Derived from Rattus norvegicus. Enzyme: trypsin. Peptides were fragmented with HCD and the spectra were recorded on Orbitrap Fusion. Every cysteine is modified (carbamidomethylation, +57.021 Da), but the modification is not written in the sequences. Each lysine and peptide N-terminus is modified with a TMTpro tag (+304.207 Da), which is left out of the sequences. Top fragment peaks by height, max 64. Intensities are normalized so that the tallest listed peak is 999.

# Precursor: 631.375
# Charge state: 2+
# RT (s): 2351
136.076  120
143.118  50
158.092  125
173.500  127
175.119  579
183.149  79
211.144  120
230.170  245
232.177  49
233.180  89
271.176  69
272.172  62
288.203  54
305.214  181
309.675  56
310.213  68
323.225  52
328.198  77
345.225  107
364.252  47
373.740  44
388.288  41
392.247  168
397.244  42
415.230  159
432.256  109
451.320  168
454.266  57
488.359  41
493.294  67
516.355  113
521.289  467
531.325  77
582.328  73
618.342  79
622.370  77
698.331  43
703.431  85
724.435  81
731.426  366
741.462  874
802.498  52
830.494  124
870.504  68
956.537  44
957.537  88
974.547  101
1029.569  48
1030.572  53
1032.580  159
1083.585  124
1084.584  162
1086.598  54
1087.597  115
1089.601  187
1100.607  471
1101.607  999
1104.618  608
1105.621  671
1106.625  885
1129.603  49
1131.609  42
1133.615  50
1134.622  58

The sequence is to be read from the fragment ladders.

Precursor m/z 631.375, charge 2+, neutral mass 1260.735 Da.

In the y series, reading runs from the C-terminus and begins at water plus a proton (19.018):
y1 175.119: +156.101 = R
y2 288.203: +113.084 = L/I
y3 345.225: +57.022 = G
y4 432.256: +87.031 = S
y5 531.325: +99.069 = V
y7 741.462: +210.137 = possibly L/I + P
y8 870.504: +129.042 = E
From the last y ion to the intact peptide (MH+): 391.24 = S with the terminal +304.21

b ladder from the N-terminus, baseline proton = 1.007:
b1 392.247: +391.240 = S with the terminal +304.21
b2 521.289: +129.042 = E
b3 618.342: +97.053 = P
b4 731.426: +113.084 = L/I
b5 830.494: +99.068 = V
b7 974.547: +144.053 = possibly G + S
Last b ion to whole peptide (MH+, less water): 269.19 = possibly L/I + R

With a calculated mass of 1260.736 Da, SEPLVSGIR is the matched peptide. Caveat: nothing in these steps tells L from I.

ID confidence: confident
Assigned peaks: y1-NH3 158.092; y1 175.119; y2-NH3 271.176; y2 288.203; intact tag 305.214; PLV internal 310.213; y3-NH3 328.198; y3 345.225; a1 364.252; b1 392.247; PLVS internal 397.244; y4-NH3 415.230; y4 432.256; PLVSG internal 454.266; a2 493.294; b2 521.289; y5 531.325; b3 618.342; prec-H2O(2+) 622.370; a4 703.431; y7-NH3 724.435; b4 731.426; y7 741.462; a5 802.498; b5 830.494; y8 870.504; b7-H2O 956.537; b7 974.547